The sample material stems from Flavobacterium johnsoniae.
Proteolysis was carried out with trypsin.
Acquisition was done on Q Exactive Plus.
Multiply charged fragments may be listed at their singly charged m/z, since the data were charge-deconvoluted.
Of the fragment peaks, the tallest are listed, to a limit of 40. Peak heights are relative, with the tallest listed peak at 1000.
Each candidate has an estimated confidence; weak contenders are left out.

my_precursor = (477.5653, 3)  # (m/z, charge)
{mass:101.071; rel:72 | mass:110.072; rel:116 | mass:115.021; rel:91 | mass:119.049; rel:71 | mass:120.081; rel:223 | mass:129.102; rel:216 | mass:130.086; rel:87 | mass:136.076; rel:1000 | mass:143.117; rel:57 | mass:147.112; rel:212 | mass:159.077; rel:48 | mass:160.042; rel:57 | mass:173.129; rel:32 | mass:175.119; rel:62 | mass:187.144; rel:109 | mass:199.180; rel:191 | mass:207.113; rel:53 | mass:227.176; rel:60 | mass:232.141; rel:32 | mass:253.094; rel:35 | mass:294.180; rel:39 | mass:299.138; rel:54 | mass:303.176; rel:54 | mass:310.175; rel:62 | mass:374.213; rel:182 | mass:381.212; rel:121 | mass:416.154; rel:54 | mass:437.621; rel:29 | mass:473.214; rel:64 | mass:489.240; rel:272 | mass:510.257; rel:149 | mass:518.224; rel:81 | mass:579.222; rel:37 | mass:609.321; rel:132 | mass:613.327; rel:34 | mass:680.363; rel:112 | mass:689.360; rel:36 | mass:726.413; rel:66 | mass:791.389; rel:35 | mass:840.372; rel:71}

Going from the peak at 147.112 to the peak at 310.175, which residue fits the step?
It works out to 163.063, which fits tyrosine (Y) (residue mass 163.063).

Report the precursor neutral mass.
1429.674 Da, calculated as (m/z − 1.00728) × 3.

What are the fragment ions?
{"y1 +K": 147.112, "y2 +Y": 310.175, "y3 +A": 381.212, "y4 +E": 510.257, "y5 +V": 609.321, "y6 +A": 680.363, "y1-H2O": 129.102, "y1-NH3": 130.086, "y7-NH3": 791.389, "b4-H2O": 518.224, "Q immonium": 101.071, "Y immonium": 136.076}

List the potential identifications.
EKDYSQAVEAYK
How sure: near certain

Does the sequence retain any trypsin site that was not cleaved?
Missed cleavage count: 1; located after K2.